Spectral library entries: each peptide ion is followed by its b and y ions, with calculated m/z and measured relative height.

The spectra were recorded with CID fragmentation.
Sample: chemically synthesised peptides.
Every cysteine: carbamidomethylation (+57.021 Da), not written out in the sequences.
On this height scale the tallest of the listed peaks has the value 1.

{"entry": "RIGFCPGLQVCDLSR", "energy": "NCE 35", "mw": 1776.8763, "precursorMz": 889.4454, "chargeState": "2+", "mass_to_charge": [262.151,327.214,375.235,451.239,474.282,490.262,495.755,515.269,524.266,564.803,634.313,644.818,650.293,652.808,702.332,726.342,731.366,749.361,754.853,758.874,788.387,802.390,811.395,877.420,901.471,990.504,1029.530,1047.525,1128.598,1144.578,1288.629,1304.609,1403.656,1451.677,1508.698,1516.740,1603.772,1621.782], "abundance": [0.01,0.02,0.68,0.03,0.07,0.04,0.03,0.03,0.02,0.04,0.23,0.02,0.05,0.02,0.04,0.02,0.02,0.07,0.03,0.04,0.08,0.03,0.03,0.03,0.09,0.03,0.19,0.03,0.19,0.28,0.07,0.06,1.00,0.02,0.07,0.06,0.09,0.11], "ann": ["y2","b3","y3","b8^2+","b4","y4","y8^2+","b9^2+","y9^2+","b10^2+","b5","b11^2+","y5","y11^2+","b12^2+","y12^2+","b6","y6","y13^2+","b13^2+","b7","b14^2+","y14^2+","y7","b8","y8","b9","y9","b10","y10","b11","y11","b12","y12","y13","b13","b14","y14"]}

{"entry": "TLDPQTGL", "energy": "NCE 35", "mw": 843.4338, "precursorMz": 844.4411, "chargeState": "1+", "mass_to_charge": [418.230,515.282,555.277,630.309,656.325,713.346], "abundance": [0.03,1.00,0.15,0.43,0.47,0.31], "ann": ["y4","y5","b5","y6","b6","b7"]}

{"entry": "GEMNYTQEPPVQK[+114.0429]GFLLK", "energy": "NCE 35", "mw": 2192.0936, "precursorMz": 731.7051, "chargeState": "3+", "mass_to_charge": [318.112,373.281,410.258,432.155,474.287,520.349,523.821,572.348,577.371,595.218,620.874,685.396,696.266,749.425,799.949,808.872,819.509,824.324,881.480,938.502,947.567,953.367,967.459,1004.022,1024.001,1143.688,1240.741,1246.541], "abundance": [0.03,0.01,0.01,0.03,0.06,0.02,0.01,0.05,0.07,0.14,1.00,0.20,0.05,0.07,0.52,0.03,0.03,0.04,0.24,0.23,0.03,0.15,0.01,0.15,0.03,0.01,0.06,0.01], "ann": ["b3","y3","y6^2+","b4","y7^2+","y4","y8^2+","y9^2+","y5","b5","y10^2+","y11^2+","b6","y12^2+","y13^2+","b13^2+","y6","b7","y14^2+","y15^2+","y7","b8","b16^2+","y16^2+","b17^2+","y9","y10","b11"]}

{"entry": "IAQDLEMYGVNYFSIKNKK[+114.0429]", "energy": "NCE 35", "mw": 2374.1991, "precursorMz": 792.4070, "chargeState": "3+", "mass_to_charge": [261.156,313.187,316.198,389.251,416.256,428.214,489.790,503.294,541.298,571.322,628.343,631.389,670.341,677.878,706.388,744.473,801.381,831.505,853.440,917.961,936.964,964.444,974.503,978.573,993.985,1021.466,1032.017,1058.033,1096.046,1120.534,1131.565,1141.636,1234.577,1255.679], "abundance": [0.04,0.03,0.01,0.03,0.04,0.08,0.06,0.08,0.12,0.08,0.23,0.22,0.19,0.19,0.69,0.14,0.05,0.08,1.00,0.65,0.02,0.12,0.46,0.07,0.03,0.07,0.88,0.04,0.38,0.03,0.16,0.01,0.01,0.02], "ann": ["y1","b3","y4^2+","y2","y6^2+","b4","y7^2+","y3","b5","y8^2+","y9^2+","y4","b6","y10^2+","y11^2+","y5","b7","y6","y13^2+","y14^2+","b16^2+","b8","y15^2+","y7","b17^2+","b9","y16^2+","b18^2+","y17^2+","b10","y18^2+","y8","b11","y9"]}

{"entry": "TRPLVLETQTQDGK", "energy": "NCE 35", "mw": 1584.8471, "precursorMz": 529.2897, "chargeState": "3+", "mass_to_charge": [204.134,258.156,284.184,319.161,340.726,389.190,405.248,447.220,453.712,455.771,468.293,510.254,519.801,548.267,567.361,570.325,634.354,664.856,676.326,680.445,691.867,720.378,777.374,809.488,906.416,910.536], "abundance": [0.26,0.09,0.09,0.26,0.48,0.39,0.78,0.43,0.17,1.00,0.13,0.13,0.74,0.83,0.87,0.43,0.57,0.09,0.35,0.52,0.39,0.13,0.43,0.43,0.13,0.09], "ann": ["y2","b2","b5^2+","y3","b6^2+","y7^2+","b7^2+","y4","y8^2+","b8^2+","b4","y9^2+","b9^2+","y5","b5","b10^2+","b11^2+","y12^2+","y6","b6","b12^2+","b13^2+","y7","b7","y8","b8"]}

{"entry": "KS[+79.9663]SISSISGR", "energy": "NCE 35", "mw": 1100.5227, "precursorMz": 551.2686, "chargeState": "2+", "mass_to_charge": [175.119,232.140,292.128,296.101,303.664,319.172,335.644,360.206,392.186,403.722,432.257,435.702,464.213,487.221,496.217,519.289,583.249,606.321,670.281,719.405,783.365,806.437,870.397,927.418,973.435], "abundance": [0.03,0.07,0.02,0.20,0.01,0.47,0.01,0.01,0.01,0.01,0.17,0.03,0.64,0.09,0.07,0.43,0.03,0.70,0.03,0.16,0.12,1.00,0.04,0.05,0.43], "ann": ["y1","y2","b5^2+","b2","y6^2+","y3","b6^2+","y7^2+","b7^2+","y8^2+","y4","b8^2+","b9^2+","y9^2+","b4","y5","b5","y6","b6","y7","b7","y8","b8","b9","y9"]}